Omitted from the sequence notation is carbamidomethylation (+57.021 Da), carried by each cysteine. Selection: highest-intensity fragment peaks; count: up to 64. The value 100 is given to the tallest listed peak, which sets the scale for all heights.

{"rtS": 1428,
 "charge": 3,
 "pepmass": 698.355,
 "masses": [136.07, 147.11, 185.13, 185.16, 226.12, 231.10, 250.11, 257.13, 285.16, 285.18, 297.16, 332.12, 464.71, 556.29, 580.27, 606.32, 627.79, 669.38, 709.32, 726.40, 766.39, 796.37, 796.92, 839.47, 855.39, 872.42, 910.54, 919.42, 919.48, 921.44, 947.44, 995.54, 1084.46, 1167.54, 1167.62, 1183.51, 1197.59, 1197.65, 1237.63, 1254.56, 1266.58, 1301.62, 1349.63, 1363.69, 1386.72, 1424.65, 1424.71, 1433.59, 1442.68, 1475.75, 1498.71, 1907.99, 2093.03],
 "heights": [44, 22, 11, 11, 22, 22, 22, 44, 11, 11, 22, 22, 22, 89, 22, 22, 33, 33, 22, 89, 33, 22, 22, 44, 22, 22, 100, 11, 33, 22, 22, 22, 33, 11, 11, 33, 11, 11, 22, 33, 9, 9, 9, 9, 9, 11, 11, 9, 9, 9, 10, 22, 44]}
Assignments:
726.40,y6
556.29,y4
2093.03,precursor
136.07,immonium Y
839.47,y7
627.79,b10++
669.38,y5
1084.46,b8
1183.51,b9
1254.56,b10
1424.65,b12
1349.63,b11-H2O
Shortlist: {"NYEKYQEEVALGLPHFR": "very likely"}
Molecular formula: C96H141N25O28
Share of listed intensity explained: 38%
Cleavages seen: 6 of 16
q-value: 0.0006
Measured neutral mass: 2092.043 Da
Order not fixed by the main ion series: N1-E8, P14-R17

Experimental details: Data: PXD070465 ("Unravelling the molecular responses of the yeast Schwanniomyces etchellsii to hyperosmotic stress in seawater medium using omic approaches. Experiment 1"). Recorded for this sample: organism: Schwanniomyces etchellsii; strain: CECT 11406; material: yeast cells. Digestion of the proteins employed trypsin. Instrument | TripleTOF 6600+.